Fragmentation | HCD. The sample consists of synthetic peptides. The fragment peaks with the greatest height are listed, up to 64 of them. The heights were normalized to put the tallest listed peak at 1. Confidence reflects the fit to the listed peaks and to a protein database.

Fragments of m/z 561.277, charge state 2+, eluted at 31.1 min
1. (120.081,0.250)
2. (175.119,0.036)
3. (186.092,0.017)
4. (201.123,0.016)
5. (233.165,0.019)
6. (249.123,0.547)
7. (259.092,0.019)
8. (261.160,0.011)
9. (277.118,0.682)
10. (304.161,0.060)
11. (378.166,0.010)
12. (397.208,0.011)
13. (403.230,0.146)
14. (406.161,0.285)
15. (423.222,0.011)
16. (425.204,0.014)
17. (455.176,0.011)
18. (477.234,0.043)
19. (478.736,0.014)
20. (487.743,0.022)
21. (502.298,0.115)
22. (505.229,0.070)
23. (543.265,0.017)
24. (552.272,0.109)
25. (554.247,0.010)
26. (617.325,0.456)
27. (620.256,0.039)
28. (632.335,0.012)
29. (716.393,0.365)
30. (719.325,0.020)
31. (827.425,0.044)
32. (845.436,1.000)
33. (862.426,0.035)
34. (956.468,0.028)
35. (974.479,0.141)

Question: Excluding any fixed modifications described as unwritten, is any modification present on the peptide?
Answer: None.

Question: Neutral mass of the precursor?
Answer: It is 1120.539 Da, since (m/z − 1.00728) × 2 gives that value.

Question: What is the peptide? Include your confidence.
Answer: FEEVDVVER [0.99]

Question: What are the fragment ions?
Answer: 175.12: y1 | 304.16: y2 | 403.23: y3 | 502.30: y4 | 617.33: y5 | 716.39: y6 | 845.44: y7 | 423.22: y7++ | 974.48: y8 | 487.74: y8++ | 277.12: b2 | 406.16: b3 | 505.23: b4 | 620.26: b5 | 719.33: b6 | 827.43: y7-H2O | 956.47: y8-H2O | 478.74: y8-H2O++ | 249.12: a2 | 378.17: a3 | 477.23: a4 | 552.27: p-H2O++ | 259.09: internal EE | 120.08: imm. F

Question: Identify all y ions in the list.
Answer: y1, y2, y3, y4, y5, y6, y7 and y8.

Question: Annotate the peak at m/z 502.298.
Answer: The peak at m/z 502.298 is y4: the last 4 residues (VVER), charge 1+.